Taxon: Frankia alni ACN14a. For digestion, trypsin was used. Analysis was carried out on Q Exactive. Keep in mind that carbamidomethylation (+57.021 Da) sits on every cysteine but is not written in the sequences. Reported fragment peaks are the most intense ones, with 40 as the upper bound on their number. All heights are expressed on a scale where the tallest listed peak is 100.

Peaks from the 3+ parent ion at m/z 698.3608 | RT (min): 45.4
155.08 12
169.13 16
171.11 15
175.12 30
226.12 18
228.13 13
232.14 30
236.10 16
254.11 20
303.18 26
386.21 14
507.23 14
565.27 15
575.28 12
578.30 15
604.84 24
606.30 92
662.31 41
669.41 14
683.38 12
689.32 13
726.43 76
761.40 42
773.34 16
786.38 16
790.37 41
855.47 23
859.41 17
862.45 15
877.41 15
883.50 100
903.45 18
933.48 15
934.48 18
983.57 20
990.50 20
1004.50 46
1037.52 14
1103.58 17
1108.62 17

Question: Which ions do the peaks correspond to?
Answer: 175.12 is y1 +R, 232.14 is y2 +G, 575.28 is y5 +VED, 662.31 is y6 +S, 903.45 is y8 +LQ, 1004.50 is y9 +T, 1103.58 is y10 +V, 507.23 is b6, 606.30 is b7 +V, 877.41 is b10 +PSS, 990.50 is b11 +L, 773.34 is y7-NH3, 859.41 is b10-H2O, 578.30 is a7, 155.08 is GP internal, 171.11 is AV internal, 226.12 is GPA internal

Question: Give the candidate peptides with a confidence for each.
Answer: HGSGPAVPSSLVTLQSVEDGR [0.99]
Probably mixed in: RGLSVGVVDPQKEPFPLPR, 3+, precursor 697.73. Ions: 669.41 is b7, 726.43 is y6, 855.47 is y7, 883.50 is b9, 983.57 is y8